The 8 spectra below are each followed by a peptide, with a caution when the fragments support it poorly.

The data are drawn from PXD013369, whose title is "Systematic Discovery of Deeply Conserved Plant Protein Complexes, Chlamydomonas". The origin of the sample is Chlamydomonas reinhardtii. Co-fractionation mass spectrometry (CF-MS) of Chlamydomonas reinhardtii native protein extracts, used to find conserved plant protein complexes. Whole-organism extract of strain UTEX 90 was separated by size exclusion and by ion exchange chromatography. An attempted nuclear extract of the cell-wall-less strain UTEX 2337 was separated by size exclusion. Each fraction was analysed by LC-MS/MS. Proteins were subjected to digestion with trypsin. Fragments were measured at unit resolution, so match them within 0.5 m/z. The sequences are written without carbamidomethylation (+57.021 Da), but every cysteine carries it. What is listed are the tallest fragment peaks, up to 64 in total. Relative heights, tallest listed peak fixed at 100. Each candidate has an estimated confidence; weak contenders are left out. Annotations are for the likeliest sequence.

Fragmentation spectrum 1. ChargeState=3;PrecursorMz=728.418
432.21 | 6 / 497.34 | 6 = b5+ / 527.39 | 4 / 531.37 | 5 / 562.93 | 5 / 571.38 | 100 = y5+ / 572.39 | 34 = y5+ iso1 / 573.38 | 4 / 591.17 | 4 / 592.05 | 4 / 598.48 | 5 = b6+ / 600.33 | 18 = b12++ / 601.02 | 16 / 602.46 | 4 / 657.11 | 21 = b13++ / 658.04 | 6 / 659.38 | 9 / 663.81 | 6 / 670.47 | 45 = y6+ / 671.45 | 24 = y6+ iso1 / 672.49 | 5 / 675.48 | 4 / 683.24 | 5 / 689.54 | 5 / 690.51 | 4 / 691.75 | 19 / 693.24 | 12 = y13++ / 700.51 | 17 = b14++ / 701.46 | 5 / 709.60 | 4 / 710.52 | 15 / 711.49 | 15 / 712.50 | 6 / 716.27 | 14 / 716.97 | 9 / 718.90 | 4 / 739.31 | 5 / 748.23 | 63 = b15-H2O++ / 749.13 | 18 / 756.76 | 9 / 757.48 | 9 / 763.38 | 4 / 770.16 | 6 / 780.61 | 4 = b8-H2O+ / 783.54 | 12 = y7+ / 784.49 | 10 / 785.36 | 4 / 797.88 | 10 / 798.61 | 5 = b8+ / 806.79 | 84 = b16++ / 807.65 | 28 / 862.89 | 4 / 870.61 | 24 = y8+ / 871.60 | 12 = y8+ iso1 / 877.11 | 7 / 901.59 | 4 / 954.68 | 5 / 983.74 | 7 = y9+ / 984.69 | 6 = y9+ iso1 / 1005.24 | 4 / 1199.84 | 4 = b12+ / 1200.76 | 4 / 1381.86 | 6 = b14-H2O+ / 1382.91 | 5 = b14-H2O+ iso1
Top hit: QALLATISSSNLLSLVPAEVR selected as M+1
Match confidence: likely, 75%
Close rivals: QALLATISSSN[Deamidated]LLSLVPAEVR, long shot, 15%

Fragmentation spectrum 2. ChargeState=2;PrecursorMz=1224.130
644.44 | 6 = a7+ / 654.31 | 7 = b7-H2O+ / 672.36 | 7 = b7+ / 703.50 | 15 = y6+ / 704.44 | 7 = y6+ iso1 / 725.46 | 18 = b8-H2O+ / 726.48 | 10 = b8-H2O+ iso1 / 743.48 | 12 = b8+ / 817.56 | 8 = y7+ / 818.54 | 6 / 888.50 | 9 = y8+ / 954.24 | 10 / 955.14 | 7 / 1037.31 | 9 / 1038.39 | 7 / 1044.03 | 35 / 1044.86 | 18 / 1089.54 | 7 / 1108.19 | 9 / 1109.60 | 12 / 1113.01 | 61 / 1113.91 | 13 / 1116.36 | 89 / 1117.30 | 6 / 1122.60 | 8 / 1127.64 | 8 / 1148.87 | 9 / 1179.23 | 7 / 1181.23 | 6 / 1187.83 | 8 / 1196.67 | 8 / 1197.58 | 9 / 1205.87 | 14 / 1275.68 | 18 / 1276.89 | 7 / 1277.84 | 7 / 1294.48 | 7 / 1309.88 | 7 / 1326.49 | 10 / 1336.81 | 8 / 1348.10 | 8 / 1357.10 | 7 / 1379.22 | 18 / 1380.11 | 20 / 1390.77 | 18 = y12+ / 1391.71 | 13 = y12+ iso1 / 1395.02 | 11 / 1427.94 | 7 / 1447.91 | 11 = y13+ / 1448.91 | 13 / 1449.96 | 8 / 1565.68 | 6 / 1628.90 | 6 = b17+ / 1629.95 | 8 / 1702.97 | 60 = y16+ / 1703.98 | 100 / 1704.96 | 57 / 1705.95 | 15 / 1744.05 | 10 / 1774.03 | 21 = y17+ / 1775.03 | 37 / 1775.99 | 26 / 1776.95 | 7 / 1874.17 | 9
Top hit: GTAVMLVAPSAGMEEIANPFLQAK selected as M+2
Match confidence: likely, 75%
Close rivals: GTAVMLVAPSAGMEEIAN[Deamidated]PFLQAK selected as M+1, long shot, 10%

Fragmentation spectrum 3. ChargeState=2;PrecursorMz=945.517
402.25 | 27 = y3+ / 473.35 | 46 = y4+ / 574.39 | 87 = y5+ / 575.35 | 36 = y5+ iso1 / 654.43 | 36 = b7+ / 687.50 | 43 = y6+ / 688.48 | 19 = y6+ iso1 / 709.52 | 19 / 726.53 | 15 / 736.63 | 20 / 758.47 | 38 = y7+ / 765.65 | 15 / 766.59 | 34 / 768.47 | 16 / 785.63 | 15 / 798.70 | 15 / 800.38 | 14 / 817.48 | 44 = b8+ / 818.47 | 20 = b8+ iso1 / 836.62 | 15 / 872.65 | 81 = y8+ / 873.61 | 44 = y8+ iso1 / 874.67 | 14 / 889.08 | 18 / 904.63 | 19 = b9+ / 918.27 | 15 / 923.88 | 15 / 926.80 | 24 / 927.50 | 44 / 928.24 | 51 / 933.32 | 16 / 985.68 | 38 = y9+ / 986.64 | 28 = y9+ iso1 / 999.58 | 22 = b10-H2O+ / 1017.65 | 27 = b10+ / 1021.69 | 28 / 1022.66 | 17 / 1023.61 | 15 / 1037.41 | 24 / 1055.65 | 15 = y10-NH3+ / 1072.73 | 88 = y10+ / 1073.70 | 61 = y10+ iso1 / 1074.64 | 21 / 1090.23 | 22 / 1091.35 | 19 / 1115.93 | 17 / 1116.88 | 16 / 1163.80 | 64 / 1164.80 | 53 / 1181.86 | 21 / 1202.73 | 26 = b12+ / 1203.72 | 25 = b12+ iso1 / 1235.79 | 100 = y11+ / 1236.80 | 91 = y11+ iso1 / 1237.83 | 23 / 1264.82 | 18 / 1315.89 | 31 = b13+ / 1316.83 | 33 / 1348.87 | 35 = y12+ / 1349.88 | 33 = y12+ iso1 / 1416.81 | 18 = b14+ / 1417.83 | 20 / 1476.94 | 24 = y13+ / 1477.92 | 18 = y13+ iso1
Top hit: AAAAQQLYSLNALTALNR selected as M+1
Match confidence: near certain, 99%
Close rivals: nothing close

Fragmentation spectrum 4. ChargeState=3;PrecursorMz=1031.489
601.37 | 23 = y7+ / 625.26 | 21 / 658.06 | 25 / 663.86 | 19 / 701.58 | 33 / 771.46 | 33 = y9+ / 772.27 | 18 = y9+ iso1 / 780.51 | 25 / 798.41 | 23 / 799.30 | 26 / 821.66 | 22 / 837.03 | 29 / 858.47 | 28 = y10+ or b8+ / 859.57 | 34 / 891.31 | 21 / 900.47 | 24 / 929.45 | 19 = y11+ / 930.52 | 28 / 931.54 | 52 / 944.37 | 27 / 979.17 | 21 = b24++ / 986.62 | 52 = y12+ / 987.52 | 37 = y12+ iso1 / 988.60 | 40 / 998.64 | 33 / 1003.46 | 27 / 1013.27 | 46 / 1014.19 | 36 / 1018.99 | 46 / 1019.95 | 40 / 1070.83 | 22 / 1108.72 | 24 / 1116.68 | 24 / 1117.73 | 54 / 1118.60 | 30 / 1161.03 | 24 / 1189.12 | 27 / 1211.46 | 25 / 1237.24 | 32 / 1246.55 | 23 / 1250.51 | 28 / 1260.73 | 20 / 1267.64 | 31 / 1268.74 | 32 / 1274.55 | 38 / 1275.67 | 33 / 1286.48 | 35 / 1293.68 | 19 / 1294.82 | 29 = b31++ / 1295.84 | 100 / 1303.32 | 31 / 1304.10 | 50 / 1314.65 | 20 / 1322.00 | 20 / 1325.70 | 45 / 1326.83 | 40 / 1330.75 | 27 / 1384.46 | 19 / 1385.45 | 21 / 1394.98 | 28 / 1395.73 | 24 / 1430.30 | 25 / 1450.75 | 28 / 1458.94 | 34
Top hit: SHVM[Oxidation]ENSGGAGGAAAAGAGAGTGTFGASGLVAGAAGR selected as M+3
Match confidence: toss-up, 60%
Close rivals: SHVM[Oxidation]EN[Deamidated]SGGAGGAAAAGAGAGTGTFGASGLVAGAAGR selected as M+2, long shot, 25%

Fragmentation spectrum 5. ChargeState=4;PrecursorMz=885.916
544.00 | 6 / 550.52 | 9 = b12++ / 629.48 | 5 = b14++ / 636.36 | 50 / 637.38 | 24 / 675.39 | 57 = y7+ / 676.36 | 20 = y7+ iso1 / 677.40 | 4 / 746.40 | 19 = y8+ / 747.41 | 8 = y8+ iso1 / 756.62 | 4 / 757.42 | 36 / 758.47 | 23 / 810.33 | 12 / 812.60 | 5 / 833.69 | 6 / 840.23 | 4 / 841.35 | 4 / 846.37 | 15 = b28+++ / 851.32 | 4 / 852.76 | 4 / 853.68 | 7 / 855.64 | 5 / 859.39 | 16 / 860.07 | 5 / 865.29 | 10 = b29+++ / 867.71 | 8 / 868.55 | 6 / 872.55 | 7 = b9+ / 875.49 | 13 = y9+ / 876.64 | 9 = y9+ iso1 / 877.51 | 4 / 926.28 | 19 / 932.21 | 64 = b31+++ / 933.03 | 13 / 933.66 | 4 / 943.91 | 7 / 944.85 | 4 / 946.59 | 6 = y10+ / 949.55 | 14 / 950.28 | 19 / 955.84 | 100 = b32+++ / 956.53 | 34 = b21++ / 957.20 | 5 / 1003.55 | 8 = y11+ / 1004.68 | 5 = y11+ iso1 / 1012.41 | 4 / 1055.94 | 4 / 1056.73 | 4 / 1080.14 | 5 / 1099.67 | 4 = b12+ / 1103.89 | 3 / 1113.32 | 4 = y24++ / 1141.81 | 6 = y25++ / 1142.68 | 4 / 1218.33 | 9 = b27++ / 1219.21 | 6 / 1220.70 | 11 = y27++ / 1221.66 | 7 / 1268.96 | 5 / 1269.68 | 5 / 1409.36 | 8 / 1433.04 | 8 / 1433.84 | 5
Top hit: SSMRPGAGQAGVGTGDSPAQVGHNSGATGAEAPTSSAGR selected as M+2
Match confidence: likely, 80%
Close rivals: SSMRPGAGQAGVGTGDSPAQVGHN[Deamidated]SGATGAEAPTSSAGR selected as M+1, long shot, 5%

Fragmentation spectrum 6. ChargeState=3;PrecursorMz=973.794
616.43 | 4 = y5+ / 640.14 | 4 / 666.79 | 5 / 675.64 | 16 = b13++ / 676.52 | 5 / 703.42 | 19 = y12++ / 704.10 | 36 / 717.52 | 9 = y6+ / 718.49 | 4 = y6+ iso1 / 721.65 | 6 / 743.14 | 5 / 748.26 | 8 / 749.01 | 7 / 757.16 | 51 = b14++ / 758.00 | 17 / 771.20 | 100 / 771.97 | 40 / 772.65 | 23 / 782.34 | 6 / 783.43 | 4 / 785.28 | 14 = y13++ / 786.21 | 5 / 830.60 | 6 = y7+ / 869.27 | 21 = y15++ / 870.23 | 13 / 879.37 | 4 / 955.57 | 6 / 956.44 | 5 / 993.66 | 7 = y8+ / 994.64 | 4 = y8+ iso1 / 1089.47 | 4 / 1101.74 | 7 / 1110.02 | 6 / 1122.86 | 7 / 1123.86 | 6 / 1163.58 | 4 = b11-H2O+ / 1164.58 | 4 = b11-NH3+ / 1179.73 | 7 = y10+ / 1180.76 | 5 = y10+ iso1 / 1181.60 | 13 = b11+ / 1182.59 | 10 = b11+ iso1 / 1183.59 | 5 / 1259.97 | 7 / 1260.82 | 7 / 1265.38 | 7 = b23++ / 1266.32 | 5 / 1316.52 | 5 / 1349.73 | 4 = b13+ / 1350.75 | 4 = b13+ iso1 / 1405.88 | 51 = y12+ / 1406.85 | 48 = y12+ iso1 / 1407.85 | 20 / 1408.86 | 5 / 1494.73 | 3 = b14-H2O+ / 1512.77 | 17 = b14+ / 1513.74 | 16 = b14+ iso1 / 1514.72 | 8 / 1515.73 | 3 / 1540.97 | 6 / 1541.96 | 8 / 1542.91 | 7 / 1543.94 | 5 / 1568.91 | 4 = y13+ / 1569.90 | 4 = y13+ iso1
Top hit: EAGAAPCHCLNPAYPEGEYLTNLTLR selected as M+2
Match confidence: very likely, 85%
Close rivals: nothing close

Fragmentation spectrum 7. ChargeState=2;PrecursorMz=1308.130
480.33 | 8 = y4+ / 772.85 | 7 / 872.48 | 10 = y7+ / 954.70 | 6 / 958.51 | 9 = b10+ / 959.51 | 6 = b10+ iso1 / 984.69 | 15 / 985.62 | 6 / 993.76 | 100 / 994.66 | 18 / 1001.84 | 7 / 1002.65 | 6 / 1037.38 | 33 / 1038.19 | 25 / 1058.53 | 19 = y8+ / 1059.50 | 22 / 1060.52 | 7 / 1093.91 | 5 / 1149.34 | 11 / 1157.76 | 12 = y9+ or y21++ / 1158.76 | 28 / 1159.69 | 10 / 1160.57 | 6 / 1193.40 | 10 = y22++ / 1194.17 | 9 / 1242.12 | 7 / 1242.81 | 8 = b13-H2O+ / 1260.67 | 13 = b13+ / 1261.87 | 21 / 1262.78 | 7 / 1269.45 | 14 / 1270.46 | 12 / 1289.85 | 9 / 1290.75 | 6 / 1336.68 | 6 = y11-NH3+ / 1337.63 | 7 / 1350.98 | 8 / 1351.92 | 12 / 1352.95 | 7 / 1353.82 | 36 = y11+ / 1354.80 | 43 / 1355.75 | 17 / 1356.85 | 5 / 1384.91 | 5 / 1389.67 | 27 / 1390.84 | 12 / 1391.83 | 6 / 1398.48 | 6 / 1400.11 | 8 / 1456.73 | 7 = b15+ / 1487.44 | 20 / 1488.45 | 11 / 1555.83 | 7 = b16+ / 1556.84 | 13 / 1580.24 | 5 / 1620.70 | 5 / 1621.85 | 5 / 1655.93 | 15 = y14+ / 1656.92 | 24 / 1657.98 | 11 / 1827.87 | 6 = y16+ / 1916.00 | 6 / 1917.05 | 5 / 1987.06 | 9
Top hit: MPAQGTLSGDSSKPVVWYNDASFR selected as M+2
Match confidence: likely, 75%
Close rivals: MPAQGTLSGDSSKPVVWYN[Deamidated]DASFR selected as M+1, long shot, 15%

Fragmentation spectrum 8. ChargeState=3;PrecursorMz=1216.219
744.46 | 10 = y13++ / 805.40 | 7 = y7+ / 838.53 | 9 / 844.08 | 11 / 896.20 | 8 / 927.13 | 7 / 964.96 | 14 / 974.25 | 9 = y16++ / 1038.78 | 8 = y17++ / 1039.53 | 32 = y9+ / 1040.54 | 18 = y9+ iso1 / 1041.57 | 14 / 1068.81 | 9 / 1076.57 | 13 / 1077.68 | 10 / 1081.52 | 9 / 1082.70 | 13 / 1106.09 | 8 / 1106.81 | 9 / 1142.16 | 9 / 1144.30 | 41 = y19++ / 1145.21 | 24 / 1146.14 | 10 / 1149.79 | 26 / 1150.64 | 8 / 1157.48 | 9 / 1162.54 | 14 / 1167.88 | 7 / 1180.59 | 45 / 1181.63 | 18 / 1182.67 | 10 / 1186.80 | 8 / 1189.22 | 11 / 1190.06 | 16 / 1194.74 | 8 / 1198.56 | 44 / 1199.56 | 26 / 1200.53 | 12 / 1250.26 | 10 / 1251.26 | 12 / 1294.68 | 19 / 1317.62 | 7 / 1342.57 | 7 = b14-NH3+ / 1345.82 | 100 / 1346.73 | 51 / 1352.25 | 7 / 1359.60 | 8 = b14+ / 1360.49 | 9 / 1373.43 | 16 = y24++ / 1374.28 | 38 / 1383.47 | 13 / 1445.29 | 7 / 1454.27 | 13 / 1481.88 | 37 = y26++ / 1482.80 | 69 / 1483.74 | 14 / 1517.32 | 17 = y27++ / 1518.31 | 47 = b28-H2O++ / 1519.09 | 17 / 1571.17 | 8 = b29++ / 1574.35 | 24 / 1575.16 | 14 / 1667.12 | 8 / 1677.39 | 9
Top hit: TVNGQLAGCGTGDQPNECLWTFTVPHPDSPDFK selected as M+1
Match confidence: toss-up, 50%
Close rivals: TVNGQLAGCGTGDQPN[Deamidated]ECLWTFTVPHPDSPDFK, long shot, 30%; TVNGQLAGCGTGDQ[Deamidated]PNECLWTFTVPHPDSPDFK, long shot, 5%